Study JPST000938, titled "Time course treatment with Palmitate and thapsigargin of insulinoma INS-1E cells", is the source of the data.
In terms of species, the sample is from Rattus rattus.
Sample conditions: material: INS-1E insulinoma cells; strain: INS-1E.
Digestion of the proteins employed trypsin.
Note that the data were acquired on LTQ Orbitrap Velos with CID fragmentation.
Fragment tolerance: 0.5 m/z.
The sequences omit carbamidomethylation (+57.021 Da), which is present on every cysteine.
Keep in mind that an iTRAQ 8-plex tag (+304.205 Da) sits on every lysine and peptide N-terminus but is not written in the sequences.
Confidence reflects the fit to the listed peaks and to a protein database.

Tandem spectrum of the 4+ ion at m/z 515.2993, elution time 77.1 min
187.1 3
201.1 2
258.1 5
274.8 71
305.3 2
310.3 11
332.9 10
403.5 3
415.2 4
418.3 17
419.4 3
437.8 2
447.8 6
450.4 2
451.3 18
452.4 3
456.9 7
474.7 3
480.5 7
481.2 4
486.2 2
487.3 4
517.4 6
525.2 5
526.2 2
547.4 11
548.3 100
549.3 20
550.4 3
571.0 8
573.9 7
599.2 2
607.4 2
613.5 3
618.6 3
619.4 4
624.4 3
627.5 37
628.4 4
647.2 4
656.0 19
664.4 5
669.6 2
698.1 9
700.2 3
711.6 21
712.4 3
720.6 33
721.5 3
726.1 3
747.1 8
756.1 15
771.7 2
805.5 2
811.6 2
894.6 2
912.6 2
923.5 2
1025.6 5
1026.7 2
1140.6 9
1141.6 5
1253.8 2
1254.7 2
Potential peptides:
1) IVM[Oxidation]FTIDIGEAPK	very high, 99%
Chemical formula: C80[13C]14H156N20[15N]2O26S | Mass error: -0.5 ppm | Intensity explained: 79% | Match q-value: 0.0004
Fragment matches:
548.3 → y2+
274.8 → y2++
627.5 → b8++
720.6 → b10++
711.6 → b10-H2O++
549.3 → y2+ isotope
656.0 → b9++
451.3 → y1+
418.3 → b1+
756.1 → b11++
310.3 → y3++
332.9 → b3++
1140.6 → b7+
698.1 → y10++
571.0 → b7++
747.1 → b11-H2O++
573.9 → y8++
664.4 → b3+
1141.6 → b7+ isotope
1025.6 → b6+
619.4 → y3+
624.4 → y9++
419.4 → b1+ isotope
452.4 → y1+ isotope
1253.8 → b8+
1254.7 → b8+ isotope
771.7 → y11++
912.6 → b5+
894.6 → b5-H2O+
805.5 → y5+
1026.7 → b6+ isotope
811.6 → b4+